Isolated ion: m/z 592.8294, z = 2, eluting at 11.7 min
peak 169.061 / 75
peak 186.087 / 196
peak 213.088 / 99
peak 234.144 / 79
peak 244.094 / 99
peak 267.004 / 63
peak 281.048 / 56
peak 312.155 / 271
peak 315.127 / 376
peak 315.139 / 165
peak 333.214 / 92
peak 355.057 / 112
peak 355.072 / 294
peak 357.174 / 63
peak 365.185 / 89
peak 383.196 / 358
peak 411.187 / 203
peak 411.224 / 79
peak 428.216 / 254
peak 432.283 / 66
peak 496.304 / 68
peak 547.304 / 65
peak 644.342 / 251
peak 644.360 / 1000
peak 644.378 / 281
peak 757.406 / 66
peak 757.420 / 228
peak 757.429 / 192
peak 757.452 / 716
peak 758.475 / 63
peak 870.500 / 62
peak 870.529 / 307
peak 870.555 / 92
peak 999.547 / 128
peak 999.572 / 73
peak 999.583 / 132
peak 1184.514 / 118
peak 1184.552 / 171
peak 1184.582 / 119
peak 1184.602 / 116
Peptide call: ANEIIPDVVSK (99%)
PTMs: none
Molecular formula: C52H89N13O18
Intensity explained: 56%
Backbone bonds with an ion: 8 of 10
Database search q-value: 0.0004
Source protein: Phosphatidylethanolamine-binding protein (A0A0K0EPJ1)
Location: 40-50
Protein's organism: Strongyloides stercoralis
Order taken from the database: A1-N2, S10-K11
Peak identities:
peak 169.061 / 75 b2-17
peak 186.087 / 196 b2
peak 213.088 / 99 internal PD
peak 234.144 / 79 y2
peak 244.094 / 99 internal NE
peak 267.004 / 63 none
peak 281.048 / 56 none
peak 312.155 / 271 internal PDV
peak 315.127 / 376 b3
peak 315.139 / 165 none
peak 333.214 / 92 y3
peak 355.057 / 112 none
peak 355.072 / 294 none
peak 357.174 / 63 internal NEI
peak 365.185 / 89 none
peak 383.196 / 358 none
peak 411.187 / 203 b4-17
peak 411.224 / 79 internal PDVV
peak 428.216 / 254 b4
peak 432.283 / 66 y4
peak 496.304 / 68 none
peak 547.304 / 65 y5
peak 644.342 / 251 none
peak 644.360 / 1000 y6
peak 644.378 / 281 none
peak 757.406 / 66 none
peak 757.420 / 228 none
peak 757.429 / 192 none
peak 757.452 / 716 y7
peak 758.475 / 63 none
peak 870.500 / 62 none
peak 870.529 / 307 y8
peak 870.555 / 92 none
peak 999.547 / 128 none
peak 999.572 / 73 y9
peak 999.583 / 132 none
peak 1184.514 / 118 none
peak 1184.552 / 171 none
peak 1184.582 / 119 none
peak 1184.602 / 116 none

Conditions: The sample originates from Strongyloides stercoralis. Digest: trypsin. Recorded on TripleTOF 5600.